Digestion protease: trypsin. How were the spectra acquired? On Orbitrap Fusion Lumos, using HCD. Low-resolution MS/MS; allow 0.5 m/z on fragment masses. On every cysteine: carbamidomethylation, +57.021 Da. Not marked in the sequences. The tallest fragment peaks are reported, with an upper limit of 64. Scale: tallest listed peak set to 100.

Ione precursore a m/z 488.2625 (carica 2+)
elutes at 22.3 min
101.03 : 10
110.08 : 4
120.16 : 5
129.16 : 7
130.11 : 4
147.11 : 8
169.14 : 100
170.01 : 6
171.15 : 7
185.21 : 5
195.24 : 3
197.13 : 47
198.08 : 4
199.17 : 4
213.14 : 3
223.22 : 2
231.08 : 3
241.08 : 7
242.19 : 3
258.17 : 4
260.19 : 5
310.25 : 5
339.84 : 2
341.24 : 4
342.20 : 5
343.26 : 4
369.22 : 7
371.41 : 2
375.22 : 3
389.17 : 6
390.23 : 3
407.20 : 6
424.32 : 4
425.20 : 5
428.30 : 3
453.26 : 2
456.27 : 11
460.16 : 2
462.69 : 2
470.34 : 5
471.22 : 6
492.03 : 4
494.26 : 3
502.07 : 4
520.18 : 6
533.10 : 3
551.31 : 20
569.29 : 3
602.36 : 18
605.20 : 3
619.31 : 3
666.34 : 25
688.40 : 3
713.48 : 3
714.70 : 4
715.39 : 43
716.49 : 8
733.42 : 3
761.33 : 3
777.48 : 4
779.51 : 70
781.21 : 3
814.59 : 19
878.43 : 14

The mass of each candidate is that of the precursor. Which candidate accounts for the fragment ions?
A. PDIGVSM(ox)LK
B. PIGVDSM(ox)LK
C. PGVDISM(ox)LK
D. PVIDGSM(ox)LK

Answer: D (PVIDGSM(ox)LK). Match counts for b and y ions: 8 for A, 7 for B, 8 for C and 14 for D.

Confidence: confident
Peak annotations:
ion	m/z
y1+ +K	147.11
y2+ +L	260.19
y4+ +SM(ox)	494.26
y5+ +G	551.31
y6+ +D	666.34
y7+ +I	779.51
y8+ +V	878.43
b2+ +PV	197.13
b3+ +I	310.25
b4+ +D	425.20
b6+ +GS	569.29
y1-H2O+	129.16
y7-H2O+	761.33
a2+	169.14
a7+	688.40